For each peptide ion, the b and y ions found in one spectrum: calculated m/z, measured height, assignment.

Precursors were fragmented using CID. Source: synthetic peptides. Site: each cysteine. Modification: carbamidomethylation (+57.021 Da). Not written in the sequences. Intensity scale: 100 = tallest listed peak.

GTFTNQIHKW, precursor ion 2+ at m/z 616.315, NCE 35
- 205.10 [16.7] y1
- 306.14 [8.3] b3
- 333.19 [68.8] y2
- 407.19 [8.3] b4
- 413.22 [4.2] y6++
- 463.75 [12.5] y7++
- 470.25 [66.7] y3
- 514.27 [100.0] b9++
- 521.24 [6.2] b5
- 537.28 [79.2] y8++
- 583.34 [27.1] y4
- 587.80 [18.8] y9++
- 649.29 [8.3] b6
- 711.39 [16.7] y5
- 762.38 [12.5] b7
- 825.44 [29.2] y6
- 899.44 [83.3] b8
- 926.48 [25.0] y7
- 1027.53 [37.5] b9
- 1073.55 [8.3] y8

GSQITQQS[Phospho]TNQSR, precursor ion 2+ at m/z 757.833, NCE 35
- 262.15 [16.0] y2
- 273.12 [15.0] b3
- 386.20 [31.0] b4
- 390.21 [11.0] y3
- 450.68 [4.0] y7++
- 487.25 [28.0] b5
- 504.25 [30.0] y4
- 514.71 [5.0] y8++
- 605.30 [18.0] y5
- 615.31 [22.0] b6
- 621.78 [12.0] y10++
- 685.81 [35.0] y11++
- 729.32 [5.0] y12++
- 743.37 [27.0] b7
- 772.30 [54.0] y6
- 900.36 [17.0] y7
- 910.37 [3.0] b8
- 1011.41 [40.0] b9
- 1028.42 [11.0] y8
- 1125.46 [26.0] b10
- 1129.46 [100.0] y9
- 1242.55 [19.0] y10
- 1253.52 [14.0] b11
- 1340.55 [9.0] b12

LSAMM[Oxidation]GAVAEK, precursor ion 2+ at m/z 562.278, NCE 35
- 201.12 [13.0] b2
- 272.16 [15.0] b3
- 276.16 [13.0] y2
- 347.19 [56.0] y3
- 361.18 [7.0] y7++
- 403.20 [11.0] b4
- 426.70 [26.0] y8++
- 446.26 [29.0] y4
- 462.22 [100.0] y9++
- 505.74 [33.0] y10++
- 517.30 [10.0] y5
- 550.24 [20.0] b5
- 574.32 [69.0] y6
- 607.26 [2.0] b6
- 678.29 [12.0] b7
- 721.35 [76.0] y7
- 777.36 [31.0] b8
- 848.40 [11.0] b9
- 852.40 [52.0] y8
- 923.43 [81.0] y9
- 977.44 [20.0] b10
- 1010.46 [23.0] y10

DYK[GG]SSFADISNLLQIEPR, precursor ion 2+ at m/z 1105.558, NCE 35
- 401.21 [52.0] y3
- 514.30 [42.0] y4
- 521.24 [31.0] b3
- 591.85 [1.0] y10++
- 608.27 [16.0] b4
- 642.36 [75.0] y5
- 649.36 [2.0] y11++
- 684.88 [3.0] y12++
- 695.30 [7.0] b5
- 728.34 [3.0] b12++
- 755.44 [76.0] y6
- 758.41 [1.0] y13++
- 784.88 [4.0] b13++
- 842.37 [20.0] b6
- 845.44 [4.0] y15++
- 848.91 [3.0] b14++
- 868.53 [32.0] y7
- 905.45 [3.0] b15++
- 913.41 [45.0] b7
- 966.51 [39.0] y16++
- 969.98 [78.0] b16++
- 982.57 [36.0] y8
- 1018.50 [4.0] b17++
- 1028.43 [30.0] b8
- 1048.04 [45.0] y17++
- 1069.60 [100.0] y9
- 1141.52 [39.0] b9
- 1182.68 [46.0] y10
- 1228.55 [10.0] b10
- 1297.71 [67.0] y11
- 1342.59 [7.0] b11
- 1368.75 [57.0] y12
- 1455.68 [28.0] b12
- 1515.82 [30.0] y13
- 1568.76 [41.0] b13
- 1602.85 [24.0] y14
- 1689.88 [47.0] y15
- 1696.82 [24.0] b14
- 1809.90 [55.0] b15
- 1938.94 [38.0] b16

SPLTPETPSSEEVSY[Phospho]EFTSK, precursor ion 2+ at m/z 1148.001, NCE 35
- 399.22 [10.0] b4
- 482.26 [8.0] y4
- 611.30 [3.0] y5
- 625.32 [7.0] b6
- 649.76 [4.0] y10++
- 693.28 [2.0] y11++
- 726.37 [8.0] b7
- 736.80 [4.0] y12++
- 785.32 [5.0] y13++
- 823.42 [2.0] b8
- 835.85 [3.0] y14++
- 854.33 [11.0] y6
- 900.37 [6.0] y15++
- 910.45 [3.0] b9
- 941.37 [38.0] y7
- 948.89 [100.0] y16++
- 997.48 [19.0] b10
- 999.42 [45.0] y17++
- 1040.43 [26.0] y8
- 1055.96 [17.0] y18++
- 1104.49 [15.0] y19++
- 1126.53 [41.0] b11
- 1169.48 [8.0] y9
- 1255.57 [25.0] b12
- 1298.52 [5.0] y10
- 1354.64 [14.0] b13
- 1385.55 [8.0] y11
- 1441.67 [1.0] b14
- 1472.58 [10.0] y12
- 1569.64 [80.0] y13
- 1670.68 [15.0] y14
- 1799.73 [2.0] y15
- 1813.74 [7.0] b16
- 1896.78 [67.0] y16
- 1960.81 [2.0] b17
- 1997.83 [3.0] y17

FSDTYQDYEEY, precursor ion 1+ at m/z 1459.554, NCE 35
- 451.18 [1.0] b4
- 614.25 [8.0] b5
- 718.26 [2.0] y5
- 742.30 [17.0] b6
- 846.32 [18.0] y6
- 857.33 [24.0] b7
- 1009.38 [8.0] y7
- 1020.39 [37.0] b8
- 1110.43 [3.0] y8
- 1149.44 [54.0] b9
- 1225.45 [4.0] y9
- 1278.48 [100.0] b10

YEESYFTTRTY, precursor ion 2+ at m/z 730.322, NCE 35
- 283.13 [26.0] y2
- 293.11 [33.0] b2
- 394.70 [1.0] y6++
- 422.16 [21.0] b3
- 439.23 [21.0] y3
- 509.19 [13.0] b4
- 540.28 [34.0] y4
- 584.27 [2.0] y9++
- 589.26 [33.0] b9++
- 639.79 [67.0] b10++
- 641.33 [66.0] y5
- 648.79 [1.0] y10++
- 672.25 [19.0] b5
- 788.39 [100.0] y6
- 819.32 [12.0] b6
- 920.37 [5.0] b7
- 951.46 [26.0] y7
- 1021.41 [7.0] b8
- 1038.49 [27.0] y8
- 1167.53 [37.0] y9
- 1177.52 [53.0] b9
- 1278.56 [7.0] b10
- 1296.57 [2.0] y10

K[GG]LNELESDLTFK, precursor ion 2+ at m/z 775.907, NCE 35
- 294.18 [8.0] y2
- 355.69 [6.0] y6++
- 356.23 [27.0] b2
- 395.23 [15.0] y3
- 470.27 [15.0] b3
- 508.31 [22.0] y4
- 522.25 [3.0] b8++
- 541.27 [1.0] y9++
- 578.80 [2.0] b9++
- 598.30 [3.0] y10++
- 599.31 [15.0] b4
- 623.34 [9.0] y5
- 629.32 [7.0] b10++
- 654.84 [3.0] y11++
- 702.85 [7.0] b11++
- 710.37 [54.0] y6
- 712.40 [37.0] b5
- 839.41 [50.0] y7
- 841.44 [21.0] b6
- 928.47 [6.0] b7
- 952.50 [51.0] y8
- 1043.50 [17.0] b8
- 1081.54 [31.0] y9
- 1156.58 [12.0] b9
- 1195.58 [100.0] y10
- 1257.63 [12.0] b10
- 1308.67 [8.0] y11
- 1404.70 [9.0] b11

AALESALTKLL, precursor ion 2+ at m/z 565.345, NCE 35
- 245.19 [27.0] y2
- 256.17 [3.0] b3
- 373.28 [10.0] y3
- 385.21 [5.0] b4
- 437.77 [4.0] y8++
- 443.26 [98.0] b9++
- 472.24 [12.0] b5
- 474.33 [14.0] y4
- 494.31 [15.0] y9++
- 499.80 [100.0] b10++
- 529.83 [24.0] y10++
- 543.28 [50.0] b6
- 587.41 [8.0] y5
- 656.36 [15.0] b7
- 658.45 [5.0] y6
- 745.48 [10.0] y7
- 757.41 [23.0] b8
- 874.52 [3.0] y8
- 885.50 [96.0] b9
- 987.61 [2.0] y9
- 998.59 [68.0] b10

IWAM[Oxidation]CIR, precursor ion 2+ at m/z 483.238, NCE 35
- 175.12 [3.0] y1
- 288.20 [1.0] y2
- 298.14 [4.0] y4++
- 300.17 [31.0] b2
- 333.66 [3.0] y5++
- 371.21 [4.0] b3
- 426.70 [23.0] y6++
- 448.23 [4.0] y3
- 518.24 [2.0] b4
- 595.27 [11.0] y4
- 666.31 [100.0] y5
- 791.36 [4.0] b6
- 852.39 [8.0] y6

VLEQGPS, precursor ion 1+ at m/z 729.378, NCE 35
- 213.16 [3.0] b2
- 260.12 [7.0] y3
- 342.20 [10.0] b3
- 388.18 [40.0] y4
- 470.26 [46.0] b4
- 517.23 [23.0] y5
- 527.28 [100.0] b5
- 624.34 [9.0] b6
- 630.31 [4.0] y6

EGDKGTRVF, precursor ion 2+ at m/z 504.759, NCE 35
- 166.09 [4.0] y1
- 244.11 [4.0] b5++
- 265.15 [6.0] y2
- 302.10 [3.0] b3
- 354.21 [35.0] y6++
- 372.69 [34.0] b7++
- 411.73 [12.0] y7++
- 421.26 [6.0] y3
- 422.22 [23.0] b8++
- 430.19 [1.0] b4
- 440.24 [34.0] y8++
- 487.21 [20.0] b5
- 522.30 [12.0] y4
- 579.32 [100.0] y5
- 588.26 [2.0] b6
- 707.42 [13.0] y6
- 744.36 [6.0] b7
- 822.45 [2.0] y7
- 843.43 [2.0] b8
- 879.47 [3.0] y8